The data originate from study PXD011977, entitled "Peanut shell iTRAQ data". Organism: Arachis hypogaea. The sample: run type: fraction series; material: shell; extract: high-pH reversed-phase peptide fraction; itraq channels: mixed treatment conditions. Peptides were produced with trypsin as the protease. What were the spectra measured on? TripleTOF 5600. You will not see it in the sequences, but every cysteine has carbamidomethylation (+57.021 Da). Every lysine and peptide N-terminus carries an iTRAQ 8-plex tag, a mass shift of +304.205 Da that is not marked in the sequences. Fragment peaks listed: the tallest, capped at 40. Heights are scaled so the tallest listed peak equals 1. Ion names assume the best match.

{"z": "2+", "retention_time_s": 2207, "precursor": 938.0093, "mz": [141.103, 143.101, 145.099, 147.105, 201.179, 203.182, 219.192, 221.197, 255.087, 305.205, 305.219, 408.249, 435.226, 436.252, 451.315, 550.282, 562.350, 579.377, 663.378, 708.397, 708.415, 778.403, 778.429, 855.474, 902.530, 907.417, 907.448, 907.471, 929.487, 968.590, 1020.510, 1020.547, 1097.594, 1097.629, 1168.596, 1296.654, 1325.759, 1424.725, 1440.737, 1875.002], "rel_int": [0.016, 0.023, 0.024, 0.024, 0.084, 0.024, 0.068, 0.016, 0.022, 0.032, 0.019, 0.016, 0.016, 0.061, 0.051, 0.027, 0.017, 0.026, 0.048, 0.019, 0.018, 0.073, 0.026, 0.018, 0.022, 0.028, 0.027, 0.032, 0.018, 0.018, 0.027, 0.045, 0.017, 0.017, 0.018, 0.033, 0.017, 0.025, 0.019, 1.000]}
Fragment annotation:
m/z 451.315: y1
m/z 579.377: y2
m/z 708.415: y3
m/z 855.474: y4
m/z 968.590: y5
m/z 1097.629: y6
m/z 436.252: b1
m/z 663.378: b3
m/z 778.403: b4
m/z 907.448: b5
m/z 1020.547: b6
m/z 1296.654: b8
m/z 1424.725: b9
m/z 562.350: y2-NH3
m/z 929.487: prec-NH3++
m/z 1875.002: prec
Interpretation: MNLDELFEQK - 0.99
PTMs: only the fixed ones
Molecular formula: C69[13C]14H135N19[15N]2O25S
Theoretical neutral mass: 1874.0069 Da
Mass error: -1.5 ppm
Cleavages seen: 8 of 9
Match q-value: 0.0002
Protein's organism: Arachis hypogaea
Order not fixed by the main ion series: N2-L3